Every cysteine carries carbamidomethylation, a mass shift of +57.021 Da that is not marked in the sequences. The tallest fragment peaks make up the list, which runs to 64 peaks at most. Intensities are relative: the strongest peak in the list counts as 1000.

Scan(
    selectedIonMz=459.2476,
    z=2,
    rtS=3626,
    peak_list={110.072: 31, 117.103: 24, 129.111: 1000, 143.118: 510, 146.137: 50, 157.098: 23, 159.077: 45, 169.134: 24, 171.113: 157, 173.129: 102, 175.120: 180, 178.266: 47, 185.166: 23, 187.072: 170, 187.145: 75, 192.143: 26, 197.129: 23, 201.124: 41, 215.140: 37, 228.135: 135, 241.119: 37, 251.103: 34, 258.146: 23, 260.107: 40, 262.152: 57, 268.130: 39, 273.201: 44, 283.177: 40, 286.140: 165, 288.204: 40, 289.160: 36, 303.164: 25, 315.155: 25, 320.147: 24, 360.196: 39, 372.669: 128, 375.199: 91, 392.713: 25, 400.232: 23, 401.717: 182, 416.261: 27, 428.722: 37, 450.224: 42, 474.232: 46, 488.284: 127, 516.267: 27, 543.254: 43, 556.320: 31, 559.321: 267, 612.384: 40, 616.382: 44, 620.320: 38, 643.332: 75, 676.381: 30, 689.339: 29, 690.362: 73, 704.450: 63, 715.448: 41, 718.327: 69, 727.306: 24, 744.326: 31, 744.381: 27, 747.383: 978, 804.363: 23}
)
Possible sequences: {"AVGMAIAER": "confident, 99%"}
Modified residues: none; Molecular formula: C38H68N12O12S; Calculated mass: 916.4800 Da; Mass error: +0.7 ppm; Explained intensity: 43%; Backbone bonds with an ion: 6 of 8; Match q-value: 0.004; Neutral mass: 916.481 Da; Termini: one end was not made by the enzyme
Ions assigned: a2 143.12; int(VG) 157.10; b2 171.11; y1 175.12; b3 228.14; int(GMA) 260.11; y3 375.20; y4 488.28; y5 559.32; y6 690.36; y7 747.38

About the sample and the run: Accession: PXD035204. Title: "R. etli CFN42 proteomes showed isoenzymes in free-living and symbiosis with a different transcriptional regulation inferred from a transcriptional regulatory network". The sample originates from Rhizobium etli CFN 42. Conditions of this sample: strain: CFN42; material: free-living cells; setting: free-living culture; time: 6 h growth; medium: minimal medium with ammonium chloride and succinate. The protein sample was treated with trypsin for digestion. MS2 spectra: HCD, acquired on LTQ.